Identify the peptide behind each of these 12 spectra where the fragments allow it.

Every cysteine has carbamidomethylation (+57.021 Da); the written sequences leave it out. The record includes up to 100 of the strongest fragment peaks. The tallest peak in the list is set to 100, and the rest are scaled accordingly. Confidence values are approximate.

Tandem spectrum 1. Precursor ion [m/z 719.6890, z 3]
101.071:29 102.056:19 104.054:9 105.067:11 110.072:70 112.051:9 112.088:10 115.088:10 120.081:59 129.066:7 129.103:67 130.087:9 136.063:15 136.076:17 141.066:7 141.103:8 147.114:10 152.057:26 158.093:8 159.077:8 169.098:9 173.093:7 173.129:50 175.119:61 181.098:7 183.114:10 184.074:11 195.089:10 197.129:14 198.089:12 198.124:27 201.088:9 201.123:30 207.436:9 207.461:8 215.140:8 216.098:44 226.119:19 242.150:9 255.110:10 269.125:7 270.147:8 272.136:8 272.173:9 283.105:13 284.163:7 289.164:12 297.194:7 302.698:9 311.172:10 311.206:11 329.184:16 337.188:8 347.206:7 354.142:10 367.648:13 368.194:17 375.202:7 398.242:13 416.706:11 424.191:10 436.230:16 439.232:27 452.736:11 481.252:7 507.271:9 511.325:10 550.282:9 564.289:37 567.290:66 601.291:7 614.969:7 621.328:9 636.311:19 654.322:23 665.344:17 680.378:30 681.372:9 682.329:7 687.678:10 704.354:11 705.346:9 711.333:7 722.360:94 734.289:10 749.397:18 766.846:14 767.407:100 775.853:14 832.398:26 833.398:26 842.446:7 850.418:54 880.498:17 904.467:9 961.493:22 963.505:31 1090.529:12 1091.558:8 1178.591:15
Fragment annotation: nothing assigned
Call: unassigned

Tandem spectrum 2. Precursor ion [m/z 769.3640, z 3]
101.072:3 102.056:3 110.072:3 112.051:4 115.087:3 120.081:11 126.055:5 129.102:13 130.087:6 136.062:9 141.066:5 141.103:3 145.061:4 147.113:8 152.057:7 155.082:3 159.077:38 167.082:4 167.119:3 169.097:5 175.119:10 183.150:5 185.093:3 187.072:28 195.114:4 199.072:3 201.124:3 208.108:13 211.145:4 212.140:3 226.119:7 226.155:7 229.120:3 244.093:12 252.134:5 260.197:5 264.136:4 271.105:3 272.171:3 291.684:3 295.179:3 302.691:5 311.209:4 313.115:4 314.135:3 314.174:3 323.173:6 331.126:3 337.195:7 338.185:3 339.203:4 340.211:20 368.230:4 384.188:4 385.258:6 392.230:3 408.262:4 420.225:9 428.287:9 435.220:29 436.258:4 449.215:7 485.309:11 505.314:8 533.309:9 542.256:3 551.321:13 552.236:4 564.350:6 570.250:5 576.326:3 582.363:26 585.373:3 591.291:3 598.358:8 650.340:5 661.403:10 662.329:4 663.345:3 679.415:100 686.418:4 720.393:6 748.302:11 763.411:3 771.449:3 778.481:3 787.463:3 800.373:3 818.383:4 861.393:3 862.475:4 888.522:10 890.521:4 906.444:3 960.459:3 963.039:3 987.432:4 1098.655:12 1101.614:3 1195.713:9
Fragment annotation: {"147.113": "y1 +K", "260.197": "y2 +L", "428.287": "y4 +PA", "485.309": "y5 +G", "582.363": "y6 +P", "291.684": "y6^2+", "679.415": "y7 +P", "340.211": "y7^2+", "778.481": "y8 +V", "187.072": "b2 +DA", "244.093": "b3 +G", "331.126": "b4 +S", "129.102": "y1-H2O", "130.087": "y1-NH3", "313.115": "b4-H2O", "570.250": "b7-H3PO4", "159.077": "a2", "226.119": "int GPA", "252.134": "int PPG", "314.135": "int PTD", "323.173": "int PGPA", "339.203": "int GPAL", "420.225": "int PPGPA", "436.258": "int PGPAL", "533.309": "int PPGPAL", "748.302": "int PRT[+79.9663]PTD"}
Call: DAGSGS[+79.9663]LPRT[+79.9663]PTDLVPPGPALK
Estimated probability: 50%
Next best: DAGSGSLPRT[+79.9663]PT[+79.9663]DLVPPGPALK (prob. 20%); DAGSGS[+79.9663]LPRTPT[+79.9663]DLVPPGPALK (prob. 20%); DAGS[+79.9663]GSLPRT[+79.9663]PTDLVPPGPALK (prob. 5%)
Too few site-determining ions to place the modification firmly.

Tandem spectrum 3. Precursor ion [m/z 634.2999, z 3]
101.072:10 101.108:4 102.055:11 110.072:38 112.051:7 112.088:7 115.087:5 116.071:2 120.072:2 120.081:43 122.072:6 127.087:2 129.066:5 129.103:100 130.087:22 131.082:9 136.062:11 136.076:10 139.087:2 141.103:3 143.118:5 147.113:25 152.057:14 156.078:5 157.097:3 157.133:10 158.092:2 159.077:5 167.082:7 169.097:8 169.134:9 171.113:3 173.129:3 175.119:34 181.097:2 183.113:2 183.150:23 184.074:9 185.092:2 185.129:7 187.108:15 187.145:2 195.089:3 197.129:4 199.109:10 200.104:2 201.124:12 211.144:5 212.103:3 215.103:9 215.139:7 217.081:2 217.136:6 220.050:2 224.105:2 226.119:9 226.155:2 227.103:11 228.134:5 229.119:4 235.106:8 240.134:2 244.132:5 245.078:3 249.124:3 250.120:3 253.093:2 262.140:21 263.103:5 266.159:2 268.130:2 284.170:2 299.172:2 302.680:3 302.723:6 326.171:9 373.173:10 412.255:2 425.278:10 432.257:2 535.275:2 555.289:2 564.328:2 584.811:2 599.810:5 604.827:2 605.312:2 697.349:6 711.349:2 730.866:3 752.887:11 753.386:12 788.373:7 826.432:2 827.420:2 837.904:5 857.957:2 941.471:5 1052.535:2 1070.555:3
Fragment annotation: {"147.113": "y1 +K", "262.140": "y2 +D", "605.312": "b5", "129.103": "y1-H2O", "130.087": "y1-NH3", "244.132": "y2-H2O", "373.173": "y3-H2O", "1070.555": "y9-H3PO4", "599.810": "y10-H3PO4^2+", "730.866": "y12-H3PO4^2+", "788.373": "y13-H3PO4^2+", "837.904": "y14-H3PO4^2+", "211.144": "b2-NH3", "326.171": "b3-NH3", "584.811": "b10-H3PO4^2+", "101.108": "a1", "101.072": "imm(Q)", "102.055": "imm(E)", "112.088": "imm(R-NH3)", "120.081": "imm(F)"}
Call: KVDFDQPRLS[+79.9663]PFEDK
Estimated probability: 99%

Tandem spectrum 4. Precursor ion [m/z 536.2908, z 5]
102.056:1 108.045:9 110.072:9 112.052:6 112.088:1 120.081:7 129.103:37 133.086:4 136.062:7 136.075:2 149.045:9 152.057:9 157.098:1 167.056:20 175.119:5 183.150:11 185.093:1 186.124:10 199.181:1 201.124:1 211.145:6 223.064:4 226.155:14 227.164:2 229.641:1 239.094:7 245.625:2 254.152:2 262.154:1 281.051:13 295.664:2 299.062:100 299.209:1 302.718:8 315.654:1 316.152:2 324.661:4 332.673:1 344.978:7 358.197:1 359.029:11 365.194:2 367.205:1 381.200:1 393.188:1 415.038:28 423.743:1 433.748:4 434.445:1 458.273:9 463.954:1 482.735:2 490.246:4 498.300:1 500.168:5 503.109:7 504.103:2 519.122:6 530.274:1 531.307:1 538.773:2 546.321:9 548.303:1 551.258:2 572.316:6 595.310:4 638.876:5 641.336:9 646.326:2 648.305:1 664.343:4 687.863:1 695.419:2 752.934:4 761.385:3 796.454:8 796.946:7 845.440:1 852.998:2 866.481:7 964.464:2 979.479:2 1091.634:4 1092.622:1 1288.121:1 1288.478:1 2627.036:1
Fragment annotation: {"175.119": "y1 +R", "262.154": "y2 +S", "458.273": "y4 +PV", "229.641": "y4^2+", "572.316": "y5 +N", "964.464": "y8 +PKS[+79.9663]", "482.735": "y8^2+", "687.863": "y12^2+", "845.440": "y15^2+ +SDL", "211.145": "b2 +LP", "761.385": "b8", "381.200": "b8^2+", "595.310": "b12^2+", "641.336": "y6-H3PO4", "866.481": "y8-H3PO4", "433.748": "y8-H3PO4^2+", "1091.634": "y10-H3PO4", "546.321": "y10-H3PO4^2+", "638.876": "y12-H3PO4^2+", "695.419": "y13-H3PO4^2+", "752.934": "y14-H3PO4^2+", "796.454": "y15-H3PO4^2+", "852.998": "y16-H3PO4^2+", "1092.622": "y21-H3PO4^2+", "183.150": "a2", "299.209": "int LGK", "316.152": "int ISD", "393.188": "int PSAH", "490.246": "int PPSAH", "551.258": "int PSAHGT", "110.072": "imm(H)", "112.088": "imm(R-NH3)", "796.946": "y15-H3PO4^2+ 13C"}
Call: LPPSAHGTLISDLGKPKPKS[+79.9663]NPVSR selected as M+1
Estimated probability: 99%

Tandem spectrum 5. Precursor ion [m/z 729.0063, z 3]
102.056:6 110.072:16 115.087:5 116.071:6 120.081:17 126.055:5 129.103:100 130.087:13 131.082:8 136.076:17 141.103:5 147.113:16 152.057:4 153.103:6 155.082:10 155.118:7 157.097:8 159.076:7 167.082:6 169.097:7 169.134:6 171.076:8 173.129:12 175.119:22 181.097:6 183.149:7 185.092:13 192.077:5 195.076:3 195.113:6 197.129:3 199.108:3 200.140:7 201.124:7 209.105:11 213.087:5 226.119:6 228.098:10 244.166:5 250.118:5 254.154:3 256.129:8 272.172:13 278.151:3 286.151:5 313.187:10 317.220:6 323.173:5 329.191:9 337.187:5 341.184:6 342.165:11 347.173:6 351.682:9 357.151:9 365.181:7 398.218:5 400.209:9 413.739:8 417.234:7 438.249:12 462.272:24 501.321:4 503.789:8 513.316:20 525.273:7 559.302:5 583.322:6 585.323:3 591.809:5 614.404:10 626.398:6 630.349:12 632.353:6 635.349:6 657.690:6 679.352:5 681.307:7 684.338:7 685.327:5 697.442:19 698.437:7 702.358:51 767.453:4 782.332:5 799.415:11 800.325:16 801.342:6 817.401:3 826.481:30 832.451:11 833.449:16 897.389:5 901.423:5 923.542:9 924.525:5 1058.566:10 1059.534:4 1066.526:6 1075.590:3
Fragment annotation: {"147.113": "y1 +K", "244.166": "y2 +P", "501.321": "y4 +TR", "614.404": "y5 +I", "826.481": "y7 +PD", "413.739": "y7^2+", "923.542": "y8 +P", "462.272": "y8^2+", "685.327": "b5", "800.325": "b6 +D", "897.389": "b7 +P", "129.103": "y1-H2O", "130.087": "y1-NH3", "503.789": "y9-H3PO4^2+", "684.338": "y12-H2O^2+", "702.358": "b6-H3PO4", "782.332": "b6-H2O", "351.682": "b6-H3PO4^2+", "799.415": "b7-H3PO4", "400.209": "b7-H3PO4^2+", "583.322": "int PDITR", "120.081": "imm(F)", "801.342": "b6 13C"}
Call: S[+79.9663]FTRLDPPST[+79.9663]PPDITRPK
Estimated probability: 70%
Next best: SFT[+79.9663]RLDPPST[+79.9663]PPDITRPK (prob. 20%); S[+79.9663]FTRLDPPS[+79.9663]TPPDITRPK (prob. 5%)
Too few site-determining ions to place the modification firmly.

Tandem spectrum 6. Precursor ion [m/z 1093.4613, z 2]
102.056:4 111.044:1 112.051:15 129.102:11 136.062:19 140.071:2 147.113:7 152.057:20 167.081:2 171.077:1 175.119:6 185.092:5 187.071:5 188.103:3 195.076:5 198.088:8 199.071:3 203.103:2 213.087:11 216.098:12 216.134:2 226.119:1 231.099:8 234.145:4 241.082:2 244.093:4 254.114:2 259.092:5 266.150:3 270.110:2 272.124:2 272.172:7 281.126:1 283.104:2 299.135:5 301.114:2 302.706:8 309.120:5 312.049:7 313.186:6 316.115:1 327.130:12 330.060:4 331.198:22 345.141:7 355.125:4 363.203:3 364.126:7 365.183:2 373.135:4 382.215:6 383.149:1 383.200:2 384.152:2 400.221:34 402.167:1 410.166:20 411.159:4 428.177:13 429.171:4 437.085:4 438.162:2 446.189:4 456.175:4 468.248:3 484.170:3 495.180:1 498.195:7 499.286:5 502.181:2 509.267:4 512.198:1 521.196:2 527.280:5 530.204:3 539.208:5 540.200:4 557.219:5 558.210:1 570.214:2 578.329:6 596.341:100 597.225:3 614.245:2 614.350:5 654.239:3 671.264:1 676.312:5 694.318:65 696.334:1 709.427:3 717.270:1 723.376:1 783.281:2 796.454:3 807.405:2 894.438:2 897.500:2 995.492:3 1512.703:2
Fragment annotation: nothing assigned
Call: unknown

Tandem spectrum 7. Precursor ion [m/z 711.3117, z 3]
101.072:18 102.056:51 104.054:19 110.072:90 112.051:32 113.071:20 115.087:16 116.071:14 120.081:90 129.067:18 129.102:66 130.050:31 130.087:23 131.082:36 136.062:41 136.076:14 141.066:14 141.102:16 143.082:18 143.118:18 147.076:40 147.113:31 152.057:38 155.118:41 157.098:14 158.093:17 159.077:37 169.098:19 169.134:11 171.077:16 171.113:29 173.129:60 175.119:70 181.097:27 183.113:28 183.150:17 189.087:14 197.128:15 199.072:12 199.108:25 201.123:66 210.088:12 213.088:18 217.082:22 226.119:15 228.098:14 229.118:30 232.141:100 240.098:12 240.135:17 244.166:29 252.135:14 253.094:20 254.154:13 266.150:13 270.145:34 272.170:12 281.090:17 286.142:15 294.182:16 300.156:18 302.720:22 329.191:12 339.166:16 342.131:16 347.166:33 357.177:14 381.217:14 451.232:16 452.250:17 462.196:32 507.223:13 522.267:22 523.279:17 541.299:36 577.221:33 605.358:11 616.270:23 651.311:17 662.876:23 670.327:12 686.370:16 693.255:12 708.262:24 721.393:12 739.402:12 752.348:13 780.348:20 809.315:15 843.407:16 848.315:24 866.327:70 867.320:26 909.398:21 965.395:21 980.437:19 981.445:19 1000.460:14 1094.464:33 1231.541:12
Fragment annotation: nothing assigned
Call: none found

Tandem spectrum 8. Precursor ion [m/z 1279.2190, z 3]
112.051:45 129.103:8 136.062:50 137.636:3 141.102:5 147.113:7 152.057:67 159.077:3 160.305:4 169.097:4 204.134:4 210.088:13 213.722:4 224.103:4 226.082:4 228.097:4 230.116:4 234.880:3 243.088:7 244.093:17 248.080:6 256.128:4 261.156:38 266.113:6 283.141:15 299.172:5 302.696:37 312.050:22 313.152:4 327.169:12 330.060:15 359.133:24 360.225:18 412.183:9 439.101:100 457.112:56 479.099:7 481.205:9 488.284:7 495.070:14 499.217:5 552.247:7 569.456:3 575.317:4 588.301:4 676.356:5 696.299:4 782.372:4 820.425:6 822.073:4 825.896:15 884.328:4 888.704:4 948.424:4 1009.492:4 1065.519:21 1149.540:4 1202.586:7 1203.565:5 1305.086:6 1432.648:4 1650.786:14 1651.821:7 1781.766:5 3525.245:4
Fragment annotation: nothing assigned
Call: unidentified

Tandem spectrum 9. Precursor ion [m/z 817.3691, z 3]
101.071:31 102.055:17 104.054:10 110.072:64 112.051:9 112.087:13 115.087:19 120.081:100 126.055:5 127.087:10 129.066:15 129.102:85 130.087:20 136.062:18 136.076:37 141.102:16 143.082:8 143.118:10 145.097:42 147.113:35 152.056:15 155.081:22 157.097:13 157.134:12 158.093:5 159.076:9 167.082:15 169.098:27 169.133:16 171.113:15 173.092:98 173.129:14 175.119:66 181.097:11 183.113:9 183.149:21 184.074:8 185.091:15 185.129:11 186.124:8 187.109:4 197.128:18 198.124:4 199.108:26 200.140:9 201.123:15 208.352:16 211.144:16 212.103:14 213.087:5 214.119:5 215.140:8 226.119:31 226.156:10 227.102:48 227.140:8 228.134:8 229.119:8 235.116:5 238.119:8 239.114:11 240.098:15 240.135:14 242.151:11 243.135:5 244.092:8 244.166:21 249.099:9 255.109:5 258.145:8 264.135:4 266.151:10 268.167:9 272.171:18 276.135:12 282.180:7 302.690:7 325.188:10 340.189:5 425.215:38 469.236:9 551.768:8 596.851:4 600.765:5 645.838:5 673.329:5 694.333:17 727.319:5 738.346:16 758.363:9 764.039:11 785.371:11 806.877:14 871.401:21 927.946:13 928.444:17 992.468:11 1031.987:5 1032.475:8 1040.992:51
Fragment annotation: nothing assigned
Call: not identified

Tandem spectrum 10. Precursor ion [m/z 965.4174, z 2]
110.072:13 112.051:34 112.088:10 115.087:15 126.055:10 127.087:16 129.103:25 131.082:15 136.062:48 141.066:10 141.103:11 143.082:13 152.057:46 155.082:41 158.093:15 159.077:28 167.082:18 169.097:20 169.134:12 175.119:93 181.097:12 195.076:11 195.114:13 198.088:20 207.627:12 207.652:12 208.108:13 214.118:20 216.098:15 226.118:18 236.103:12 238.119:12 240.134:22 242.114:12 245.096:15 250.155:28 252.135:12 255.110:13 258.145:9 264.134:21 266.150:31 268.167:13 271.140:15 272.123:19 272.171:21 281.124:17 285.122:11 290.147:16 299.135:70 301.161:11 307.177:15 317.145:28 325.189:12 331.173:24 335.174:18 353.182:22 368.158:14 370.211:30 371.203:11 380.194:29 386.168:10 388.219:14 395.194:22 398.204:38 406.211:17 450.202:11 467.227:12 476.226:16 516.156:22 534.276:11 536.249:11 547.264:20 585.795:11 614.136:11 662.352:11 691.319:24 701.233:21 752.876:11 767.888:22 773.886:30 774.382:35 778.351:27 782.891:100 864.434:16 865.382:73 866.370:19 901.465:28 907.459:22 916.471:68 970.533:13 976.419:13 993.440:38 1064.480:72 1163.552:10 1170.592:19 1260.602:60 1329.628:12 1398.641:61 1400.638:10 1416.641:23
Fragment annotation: {"175.119": "y1 +R", "290.147": "y2 +D", "476.226": "y3 +W", "547.264": "y4 +A", "691.319": "y6 +GS", "778.351": "y7 +S", "865.382": "y8 +S", "993.440": "y9 +Q", "1064.480": "y10 +A", "1163.552": "y11 +V", "1260.602": "y12 +P", "159.077": "b2 +GT", "216.098": "b3 +G", "317.145": "b4 +T", "866.370": "b9", "158.093": "y1-NH3", "976.419": "y9-NH3", "1329.628": "y13-H3PO4", "141.066": "b2-H2O", "198.088": "b3-H2O", "299.135": "b4-H2O", "398.204": "b5-H2O", "131.082": "a2", "240.134": "int GTV-H2O", "258.145": "int GTV", "268.167": "int PVA", "112.088": "imm(R-NH3)"}
Call: GTGTVSS[+79.9663]PVAQSSGSAWDR
Estimated probability: 90%
Next best: GTGTVS[+79.9663]SPVAQSSGSAWDR (prob. 10%)
Too few site-determining ions to place the modification firmly.

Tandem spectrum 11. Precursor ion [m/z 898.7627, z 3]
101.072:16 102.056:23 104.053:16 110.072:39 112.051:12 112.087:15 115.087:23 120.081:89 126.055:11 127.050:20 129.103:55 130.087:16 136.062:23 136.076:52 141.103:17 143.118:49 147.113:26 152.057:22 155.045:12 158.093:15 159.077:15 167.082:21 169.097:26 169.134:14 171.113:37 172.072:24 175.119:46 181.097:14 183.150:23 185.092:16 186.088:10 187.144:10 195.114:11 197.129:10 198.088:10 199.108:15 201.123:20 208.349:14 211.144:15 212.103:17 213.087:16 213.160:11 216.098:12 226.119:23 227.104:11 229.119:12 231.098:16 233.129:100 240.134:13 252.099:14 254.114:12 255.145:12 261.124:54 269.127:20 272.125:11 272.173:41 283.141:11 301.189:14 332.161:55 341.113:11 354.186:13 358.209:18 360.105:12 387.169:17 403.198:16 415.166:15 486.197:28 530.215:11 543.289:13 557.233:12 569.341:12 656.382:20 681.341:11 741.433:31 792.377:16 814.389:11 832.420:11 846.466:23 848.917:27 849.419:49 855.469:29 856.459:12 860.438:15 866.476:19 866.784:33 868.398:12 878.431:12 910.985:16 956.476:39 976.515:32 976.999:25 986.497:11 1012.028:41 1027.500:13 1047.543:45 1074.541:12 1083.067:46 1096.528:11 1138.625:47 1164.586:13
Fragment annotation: {"175.119": "y1 +R", "272.173": "y2 +P", "741.433": "y7", "855.469": "y8 +N", "1138.625": "y11 +PSV", "1096.528": "y20^2+", "172.072": "b2 +GN", "269.127": "b3 +P", "158.093": "y1-NH3", "255.145": "y2-NH3", "846.466": "y16-H3PO4^2+", "910.985": "y17-H3PO4^2+", "976.515": "y18-H3PO4^2+", "1012.028": "y19-H3PO4^2+", "1047.543": "y20-H3PO4^2+", "1083.067": "y21-H3PO4^2+", "1164.586": "y22-H3PO4^2+", "155.045": "b2-NH3", "252.099": "b3-NH3", "415.166": "b4-NH3", "486.197": "b5-NH3", "557.233": "b6-NH3", "283.141": "int NPA", "332.161": "int PYA", "403.198": "int PYAA", "101.072": "imm(Q)", "102.056": "imm(E)", "104.053": "imm(M)", "112.087": "imm(R-NH3)", "136.076": "imm(Y)", "856.459": "y8 13C"}
Call: GNPYAAAMESQRIS[+79.9663]PSVNPASTLPR
Estimated probability: 85%
Next best: GNPYAAAMES[+79.9663]QRISPSVNPASTLPR (prob. 10%)
Too few site-determining ions to place the modification firmly.

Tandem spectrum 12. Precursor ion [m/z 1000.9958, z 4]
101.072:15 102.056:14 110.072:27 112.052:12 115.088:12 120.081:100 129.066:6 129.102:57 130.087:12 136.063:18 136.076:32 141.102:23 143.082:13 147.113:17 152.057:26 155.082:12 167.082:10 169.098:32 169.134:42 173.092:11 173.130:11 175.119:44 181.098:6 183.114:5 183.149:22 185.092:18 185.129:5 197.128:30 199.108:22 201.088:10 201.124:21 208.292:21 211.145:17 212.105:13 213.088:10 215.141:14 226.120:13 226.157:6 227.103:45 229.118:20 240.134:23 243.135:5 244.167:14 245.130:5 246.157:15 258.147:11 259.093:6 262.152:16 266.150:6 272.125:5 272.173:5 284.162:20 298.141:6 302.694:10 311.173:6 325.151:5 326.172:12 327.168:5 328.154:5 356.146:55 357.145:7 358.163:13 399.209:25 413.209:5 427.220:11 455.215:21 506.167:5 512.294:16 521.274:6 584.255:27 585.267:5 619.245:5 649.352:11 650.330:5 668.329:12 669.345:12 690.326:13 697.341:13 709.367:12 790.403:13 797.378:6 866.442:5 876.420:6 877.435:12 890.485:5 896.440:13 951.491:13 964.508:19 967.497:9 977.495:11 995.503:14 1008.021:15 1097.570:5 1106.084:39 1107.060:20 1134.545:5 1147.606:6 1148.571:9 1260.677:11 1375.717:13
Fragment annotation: nothing assigned
Call: unassigned

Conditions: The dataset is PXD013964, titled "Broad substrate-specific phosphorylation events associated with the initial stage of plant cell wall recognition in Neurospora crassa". The sample was prepared from Neurospora crassa. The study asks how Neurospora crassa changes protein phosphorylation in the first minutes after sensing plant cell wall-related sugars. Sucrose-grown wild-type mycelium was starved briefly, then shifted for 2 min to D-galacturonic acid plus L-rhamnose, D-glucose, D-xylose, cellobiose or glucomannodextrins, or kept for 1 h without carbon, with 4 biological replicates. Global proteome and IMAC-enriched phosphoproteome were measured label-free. Data were collected on Q Exactive.